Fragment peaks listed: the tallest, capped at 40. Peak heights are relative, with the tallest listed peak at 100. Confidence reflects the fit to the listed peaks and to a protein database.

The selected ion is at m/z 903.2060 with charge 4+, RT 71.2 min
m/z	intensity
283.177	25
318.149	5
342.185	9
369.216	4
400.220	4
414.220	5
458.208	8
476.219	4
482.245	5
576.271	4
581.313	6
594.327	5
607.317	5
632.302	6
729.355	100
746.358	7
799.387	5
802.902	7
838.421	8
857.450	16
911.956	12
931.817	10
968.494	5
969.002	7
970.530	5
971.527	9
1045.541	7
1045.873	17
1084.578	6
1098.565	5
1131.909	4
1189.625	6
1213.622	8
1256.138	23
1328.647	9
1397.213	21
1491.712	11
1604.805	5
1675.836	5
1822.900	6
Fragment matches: 283.177 internal PGK | 318.149 b3 | 342.185 internal PLM | 369.216 internal GTPL | 414.220 internal MPGK | 458.208 b5-H2O | 476.219 b5 | 576.271 internal PVDTY | 594.327 internal PGKPVD | 607.317 y11²⁺ | 632.302 y6 | 729.355 y7 | 746.358 y13²⁺ | 799.387 b8-H2O | 802.902 y14²⁺ | 838.421 y15²⁺ | 857.450 y8 | 911.956 y16²⁺ | 931.817 y25³⁺ | 968.494 y17²⁺ | 969.002 y17²⁺ isotope | 970.530 y9 | 1045.541 y28³⁺ | 1045.873 y28³⁺ isotope | 1084.578 y10 | 1213.622 y11 | 1256.138 y22²⁺ | 1328.647 y12 | 1397.213 y25²⁺ | 1491.712 y13 | 1604.805 y14 | 1675.836 y15 | 1822.900 y16
ID: SMVGTPLMPGKPVDTYIFALYDENLKPGPSSER [very strong, 99%]
Mods: none | Mass error: +1.5 ppm | Intensity explained: 91% | Bonds covered: 16 of 32 | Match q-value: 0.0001 | Neutral mass: 3608.795 Da | Order not fixed by the main ion series: S1-V3, G4-T5, P6-M8, P9-K11, P12-Y16, G28-R33

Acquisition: The study sought Arabidopsis apoplastic proteases that cleave bacterial flagellin at the C-terminus of the flg22 epitope. Proteins secreted into submerged culture medium were separated by native two-dimensional electrophoresis, active gel pieces were found with a fluorescence-quenching substrate and identified by in-gel digestion proteomics. Flagellin digests made with medium from wild-type and subtilase mutant plants were compared, and the leaf apoplast proteome was compared with the submerged culture medium proteome. The sample: organism: Arabidopsis thaliana; strain: Columbia; material: submerged culture medium; genotype: wild type; medium: B5 liquid medium with 1% sucrose; extract: Lys-C/trypsin digest. Enzyme used for proteolysis: trypsin. Instrument = Q Exactive; fragmentation = HCD.